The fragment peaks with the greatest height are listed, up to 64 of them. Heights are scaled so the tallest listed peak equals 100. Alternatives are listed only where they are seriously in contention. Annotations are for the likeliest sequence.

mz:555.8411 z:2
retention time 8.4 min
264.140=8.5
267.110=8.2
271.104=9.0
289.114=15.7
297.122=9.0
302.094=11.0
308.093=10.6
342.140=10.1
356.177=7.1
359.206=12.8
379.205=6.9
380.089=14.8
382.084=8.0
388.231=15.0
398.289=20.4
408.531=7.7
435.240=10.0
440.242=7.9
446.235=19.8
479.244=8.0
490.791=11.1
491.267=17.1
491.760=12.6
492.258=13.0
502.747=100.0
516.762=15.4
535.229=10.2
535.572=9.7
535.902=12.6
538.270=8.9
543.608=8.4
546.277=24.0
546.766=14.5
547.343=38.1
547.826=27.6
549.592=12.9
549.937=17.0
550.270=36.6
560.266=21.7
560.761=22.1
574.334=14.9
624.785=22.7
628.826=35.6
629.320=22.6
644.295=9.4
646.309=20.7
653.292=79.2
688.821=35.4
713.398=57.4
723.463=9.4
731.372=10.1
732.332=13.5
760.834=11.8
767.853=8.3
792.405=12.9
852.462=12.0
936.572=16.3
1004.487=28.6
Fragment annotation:
ion	m/z
y3 +NVR	388.23
y6 +PVE	713.40
b3 +LKR	398.29
b6 +PVE	723.46
b8 +NV	936.57
y7-17	852.46
y8-17^2	490.79
Possible peptides:
- LKRPVENVR (confidence 90%)
Modifications: none
Precursor error: +0.6 ppm
Protein: Uncharacterized protein (MXAN_4833, Q1D2X9)
Location: 8-16
Organism: Myxococcus xanthus
Order not fixed by the main ion series: L1-R3, P4-E6, N7-V8

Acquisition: Origin (species): Myxococcus xanthus DK 1622. Recorded for this sample: strain: DK1622 background; material: cells. Digestion was done with trypsin. The mass spectrometer used was Orbitrap Exploris 480, with HCD as the fragmentation method.